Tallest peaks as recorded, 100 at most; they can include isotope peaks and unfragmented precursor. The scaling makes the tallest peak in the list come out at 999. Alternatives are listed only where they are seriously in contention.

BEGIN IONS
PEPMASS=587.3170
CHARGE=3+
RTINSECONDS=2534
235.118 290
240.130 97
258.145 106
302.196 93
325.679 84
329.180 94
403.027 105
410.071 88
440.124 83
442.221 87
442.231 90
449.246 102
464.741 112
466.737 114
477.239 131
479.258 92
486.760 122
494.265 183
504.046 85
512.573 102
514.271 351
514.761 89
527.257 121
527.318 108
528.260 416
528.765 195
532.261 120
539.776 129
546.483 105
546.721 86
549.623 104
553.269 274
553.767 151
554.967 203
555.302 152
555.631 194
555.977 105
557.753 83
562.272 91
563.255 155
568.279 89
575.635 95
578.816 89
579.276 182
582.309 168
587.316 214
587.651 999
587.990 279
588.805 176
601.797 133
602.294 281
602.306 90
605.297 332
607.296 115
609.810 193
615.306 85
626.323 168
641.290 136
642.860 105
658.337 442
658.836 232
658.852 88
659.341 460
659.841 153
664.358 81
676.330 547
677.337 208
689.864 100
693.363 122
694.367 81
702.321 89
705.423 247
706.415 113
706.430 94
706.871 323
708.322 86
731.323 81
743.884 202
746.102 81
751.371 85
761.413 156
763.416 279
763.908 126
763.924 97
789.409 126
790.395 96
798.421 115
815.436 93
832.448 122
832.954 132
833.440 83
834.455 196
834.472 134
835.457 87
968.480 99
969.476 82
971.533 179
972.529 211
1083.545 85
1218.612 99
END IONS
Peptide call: PHIEQAIHEFLVAQK - almost certain, 99%
Chemical formula: C81H126N22O22 | Precursor error: -7.1 ppm | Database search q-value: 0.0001 | Observed mass: 1758.929 Da
Fragment assignments:
- b6, 676.330
- b11++, 658.337
- b9++, 528.260
- b5, 605.297
- y12++, 706.871
- b2, 235.118
- y13++, 763.416
- y6, 705.423
- b11++ isotope, 658.836
- precursor+++, 587.316
- y8 isotope, 972.529
- b6 isotope, 677.337
- y14+++, 554.967
- b9++ isotope, 528.765
- y8, 971.533
- y14+++ isotope, 555.302
- y7, 834.472
- b10++, 601.797
- b4, 477.239
- b7, 789.409
- internal-IHEF, 527.257
- b14-H2O++, 798.421
- y2-NH3, 258.145
- a4, 449.246
- y13++ isotope, 763.924
- y3-NH3, 329.180
- y6 isotope, 706.430

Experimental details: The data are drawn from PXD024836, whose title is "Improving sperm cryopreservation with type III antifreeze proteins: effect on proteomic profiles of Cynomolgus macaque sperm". Recorded for this sample: organism: Macaca fascicularis; material: sperm. Digested with trypsin. Analysis was carried out on timsTOF Pro.